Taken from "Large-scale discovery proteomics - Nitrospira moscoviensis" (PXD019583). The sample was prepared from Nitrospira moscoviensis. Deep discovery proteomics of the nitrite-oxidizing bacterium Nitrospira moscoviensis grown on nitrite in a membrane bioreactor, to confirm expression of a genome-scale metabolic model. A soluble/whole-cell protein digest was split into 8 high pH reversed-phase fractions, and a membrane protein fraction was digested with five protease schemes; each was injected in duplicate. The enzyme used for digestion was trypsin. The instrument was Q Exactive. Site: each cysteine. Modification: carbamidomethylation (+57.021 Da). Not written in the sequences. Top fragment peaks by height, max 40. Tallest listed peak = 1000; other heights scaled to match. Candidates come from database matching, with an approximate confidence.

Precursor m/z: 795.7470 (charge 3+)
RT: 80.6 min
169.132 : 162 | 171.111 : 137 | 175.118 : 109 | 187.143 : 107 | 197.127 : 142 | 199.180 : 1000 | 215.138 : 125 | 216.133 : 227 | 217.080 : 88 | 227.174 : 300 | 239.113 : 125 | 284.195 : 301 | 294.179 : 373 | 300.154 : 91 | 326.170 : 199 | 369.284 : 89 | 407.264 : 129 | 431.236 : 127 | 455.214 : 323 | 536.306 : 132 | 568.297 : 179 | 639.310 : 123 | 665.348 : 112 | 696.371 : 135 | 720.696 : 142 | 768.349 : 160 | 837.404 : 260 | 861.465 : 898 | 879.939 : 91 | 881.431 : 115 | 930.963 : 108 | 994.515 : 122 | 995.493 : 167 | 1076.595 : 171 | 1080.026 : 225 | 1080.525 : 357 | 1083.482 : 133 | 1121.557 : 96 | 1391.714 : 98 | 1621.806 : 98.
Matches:
1) ILGLETHTEWESKPVEEIFK 0.99
Formula: C110H169N25O34
Theoretical neutral mass: 2384.2264 Da
Precursor mass error: -3.0 ppm
Matched intensity: 79%
Backbone bonds with an ion: 11 of 19
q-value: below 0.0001
Species: Nitrospira moscoviensis
Observed mass: 2384.219 Da
Residues whose order the peaks leave open: L4-T6, H7-E9, W10-E11, S12-K13, F19-K20
Explained peaks: {"int. PV-CO": 169.132, "int. LG": 171.111, "int. PV": 197.127, "a2": 199.180, "int. SK": 216.133, "int. ES": 217.080, "b2": 227.174, "int. TH": 239.113, "b3": 284.195, "y2": 294.179, "int. GLE": 300.154, "int. PVE": 326.170, "y3": 407.264, "y7 2+": 431.236, "int. PVEE": 455.214, "y4": 536.306, "int. PVEEI": 568.297, "y5": 665.348, "y11 2+": 696.371, "y7": 861.465, "y14 2+": 879.939, "b9": 994.515, "y9": 1076.595, "y18 2+": 1080.026, "y18 2+ M+1": 1080.525, "y11": 1391.714, "b14": 1621.806}